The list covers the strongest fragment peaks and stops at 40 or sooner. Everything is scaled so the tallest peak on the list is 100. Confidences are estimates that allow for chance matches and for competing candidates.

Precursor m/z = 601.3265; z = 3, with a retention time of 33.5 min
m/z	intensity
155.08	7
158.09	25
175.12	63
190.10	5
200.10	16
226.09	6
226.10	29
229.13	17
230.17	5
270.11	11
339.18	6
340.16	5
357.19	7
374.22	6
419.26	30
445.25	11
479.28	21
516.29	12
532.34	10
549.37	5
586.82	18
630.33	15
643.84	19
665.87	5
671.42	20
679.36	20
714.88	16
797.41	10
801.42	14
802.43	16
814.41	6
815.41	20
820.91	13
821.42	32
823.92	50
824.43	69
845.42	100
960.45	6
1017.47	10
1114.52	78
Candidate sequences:
#1 [TMTpro]-NLRPGDSQNAAQAR: 99%
Mods: a TMTpro tag on the N-terminus
Chemical formula: C67[13C]7H125N25[15N]2O25
Calculated mass: 1800.9515 Da
Explained intensity: 64%
Backbone bonds with an ion: 11 of 13
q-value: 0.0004
Neutral mass: 1800.958 Da
Order not fixed by the main ion series: S7-Q8, Q12-A13
Matched peaks: 155.08 (internal PG) | 158.09 (y1-NH3) | 175.12 (y1) | 200.10 (internal AQ) | 229.13 (y2-NH3) | 270.11 (internal PGD) | 357.19 (y3-NH3) | 374.22 (y3) | 419.26 (b1) | 445.25 (y4) | 479.28 (b6²⁺) | 516.29 (y5) | 532.34 (b2) | 586.82 (b8²⁺) | 630.33 (y6) | 643.84 (b9²⁺) | 671.42 (b3-NH3) | 679.36 (b10²⁺) | 714.88 (b11²⁺) | 845.42 (y8) | 960.45 (y9) | 1017.47 (y10) | 1114.52 (y11)

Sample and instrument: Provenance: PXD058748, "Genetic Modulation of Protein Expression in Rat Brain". Species: Rattus norvegicus. Recorded for this sample: material: whole brain. Protease used: trypsin. MS2 spectra: HCD, acquired on Orbitrap Fusion.